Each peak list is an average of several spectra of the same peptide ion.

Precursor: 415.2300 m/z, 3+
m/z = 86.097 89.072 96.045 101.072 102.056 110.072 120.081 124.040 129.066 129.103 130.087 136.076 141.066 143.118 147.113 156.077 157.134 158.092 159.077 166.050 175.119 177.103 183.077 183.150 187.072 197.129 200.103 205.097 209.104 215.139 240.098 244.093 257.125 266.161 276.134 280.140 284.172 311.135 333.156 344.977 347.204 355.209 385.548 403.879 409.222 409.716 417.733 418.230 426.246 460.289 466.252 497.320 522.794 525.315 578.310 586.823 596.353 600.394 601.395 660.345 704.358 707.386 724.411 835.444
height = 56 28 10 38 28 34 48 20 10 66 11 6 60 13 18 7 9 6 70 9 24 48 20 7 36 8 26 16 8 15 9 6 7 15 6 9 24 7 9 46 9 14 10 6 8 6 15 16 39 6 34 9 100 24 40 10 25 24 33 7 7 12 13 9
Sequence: AQIARDELTAR, high
Modifications: none
Monoisotopic mass: 1242.6680 Da
Explained intensity: 29%
Backbone bonds with an ion: 7 of 10
Source protein: Bifunctional riboflavin kinase/FMN adenylyltransferase (ribF, P0AG40)
Protein positions: 294-304
Assigned peaks: {"immonium L/I": 86.097, "immonium Q": 101.072, "immonium E": 102.056, "y1-17": 158.092, "y1": 175.119, "b2-17": 183.077, "b2": 200.103, "y3": 347.204, "y4": 460.289, "y8(2+)": 466.252, "y9(2+)": 522.794, "y10-17(2+)": 578.310, "y10(2+)": 586.823, "y6": 704.358}

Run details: The biological source of the sample is Escherichia coli. Tandem mass spectra were obtained by HCD.